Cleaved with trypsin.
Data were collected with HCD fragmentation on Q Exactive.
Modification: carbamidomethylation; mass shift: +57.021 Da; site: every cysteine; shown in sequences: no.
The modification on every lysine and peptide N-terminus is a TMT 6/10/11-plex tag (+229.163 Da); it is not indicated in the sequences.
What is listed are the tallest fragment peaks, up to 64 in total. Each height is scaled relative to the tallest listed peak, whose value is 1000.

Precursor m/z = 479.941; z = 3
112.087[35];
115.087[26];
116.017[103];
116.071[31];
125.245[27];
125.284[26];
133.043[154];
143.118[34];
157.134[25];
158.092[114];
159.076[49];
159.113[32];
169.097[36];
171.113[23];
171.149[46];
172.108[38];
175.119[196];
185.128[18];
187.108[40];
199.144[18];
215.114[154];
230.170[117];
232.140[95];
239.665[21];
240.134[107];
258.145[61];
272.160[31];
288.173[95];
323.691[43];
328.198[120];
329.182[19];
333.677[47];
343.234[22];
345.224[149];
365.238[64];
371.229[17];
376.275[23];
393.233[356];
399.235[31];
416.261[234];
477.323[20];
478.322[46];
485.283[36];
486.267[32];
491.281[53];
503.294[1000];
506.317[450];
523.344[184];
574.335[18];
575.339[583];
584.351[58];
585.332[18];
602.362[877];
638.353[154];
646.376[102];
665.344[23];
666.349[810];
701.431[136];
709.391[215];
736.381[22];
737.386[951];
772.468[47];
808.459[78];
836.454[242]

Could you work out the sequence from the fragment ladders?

The neutral mass calculated from the precursor m/z 479.941 and charge 3+ is 1436.801 Da.

Reading from the C-terminal end, the y series starts at water plus a proton (19.018):
y1 175.119: +156.101 = R
y2 232.140: +57.021 = G
y3 345.224: +113.084 = L/I
y4 416.261: +71.037 = A
y5 503.294: +87.033 = S
y6 602.362: +99.068 = V
y7 701.431: +99.069 = V
y8 772.468: +71.037 = A
From the final y ion to the whole peptide (MH+): 665.34 = a gap of unknown composition

b series, read from the N-terminus, starting from a proton (1.007):
b1 393.233: +392.226 = Y with the terminal +229.16
b2 506.317: +113.084 = L/I
b3 666.349: +160.032 = C(+57.02)
b4 737.386: +71.037 = A
b5 836.454: +99.068 = V

The match is the peptide YLCAVVSALGR. Its calculated mass is 1436.801 Da. Telling L from I takes more than these masses.

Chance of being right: 99%
Annotated peaks: 175.12 = y1; 232.14 = y2; 345.22 = y3; 416.26 = y4; 503.29 = y5; 602.36 = y6; 701.43 = y7; 772.47 = y8; 393.23 = b1; 506.32 = b2; 666.35 = b3; 737.39 = b4; 836.45 = b5; 158.09 = y1-NH3; 215.11 = y2-NH3; 328.20 = y3-NH3; 399.24 = y4-NH3; 485.28 = y5-H2O; 486.27 = y5-NH3; 584.35 = y6-H2O; 585.33 = y6-NH3; 365.24 = a1; 478.32 = a2; 638.35 = a3; 709.39 = a4; 808.46 = a5; 143.12 = internal AV-CO; 157.13 = internal AL-CO; 159.08 = internal SA; 159.11 = internal VS-CO; 169.10 = internal VS-H2O; 171.11 = internal AV; 171.15 = internal VV-CO; 185.13 = internal AL; 187.11 = internal VS; 199.14 = internal VV; 240.13 = internal VSA-H2O; 258.15 = internal VSA; 272.16 = internal SAL; 329.18 = internal SALG; 371.23 = internal VSAL; 112.09 = immonium R-NH3; 133.04 = immonium C(cam); 230.17 = tag ion